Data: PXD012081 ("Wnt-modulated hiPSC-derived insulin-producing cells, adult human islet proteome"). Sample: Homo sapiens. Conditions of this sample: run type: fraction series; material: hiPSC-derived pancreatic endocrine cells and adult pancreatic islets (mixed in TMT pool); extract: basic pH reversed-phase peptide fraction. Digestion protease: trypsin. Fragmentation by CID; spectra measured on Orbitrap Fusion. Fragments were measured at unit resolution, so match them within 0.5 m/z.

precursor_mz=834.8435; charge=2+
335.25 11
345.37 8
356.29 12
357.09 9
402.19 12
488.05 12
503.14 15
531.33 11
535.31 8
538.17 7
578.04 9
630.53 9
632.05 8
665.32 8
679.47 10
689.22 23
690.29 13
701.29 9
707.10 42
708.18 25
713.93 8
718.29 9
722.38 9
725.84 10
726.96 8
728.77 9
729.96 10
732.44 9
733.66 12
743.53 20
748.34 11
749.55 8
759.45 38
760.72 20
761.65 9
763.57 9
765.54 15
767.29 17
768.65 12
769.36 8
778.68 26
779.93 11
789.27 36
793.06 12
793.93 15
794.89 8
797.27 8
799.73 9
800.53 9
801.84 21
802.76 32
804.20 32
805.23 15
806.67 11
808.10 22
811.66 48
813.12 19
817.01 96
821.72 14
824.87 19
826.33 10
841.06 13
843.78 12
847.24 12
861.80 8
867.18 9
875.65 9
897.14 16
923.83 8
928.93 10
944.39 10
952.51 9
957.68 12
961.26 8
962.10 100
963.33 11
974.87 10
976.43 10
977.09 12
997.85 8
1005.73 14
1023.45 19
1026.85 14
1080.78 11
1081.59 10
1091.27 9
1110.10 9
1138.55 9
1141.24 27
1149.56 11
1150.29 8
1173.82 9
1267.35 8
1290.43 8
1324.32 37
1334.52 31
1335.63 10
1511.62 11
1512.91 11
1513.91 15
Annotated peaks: 578.04 -> y4 | 707.10 -> y5 +E | 1267.35 -> y10 | 1324.32 -> y11 +G | 402.19 -> b2 +[TMT6plex]-DG | 748.34 -> b5 +EGC[Carbamidomethyl] | 847.24 -> b6 +V | 962.10 -> b7 +D | 1091.27 -> b8 +E | 1334.52 -> b10 +NE | 503.14 -> a3 | 708.18 -> y5 isotope | 1335.63 -> b10 isotope
Call: [TMT6plex]-DGEGC[Carbamidomethyl]VDENEC[Carbamidomethyl]R, secure
Molecular formula: C60[13C]4H102N19[15N]O28S2
Calculated mass: 1667.6718 Da
Mass error: +0.4 ppm
Intensity explained: 21%
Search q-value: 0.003
Species: Homo sapiens
Measured neutral mass: 1667.672 Da
Order not fixed by the main ion series: E3-C5, N9-E10, C11-R12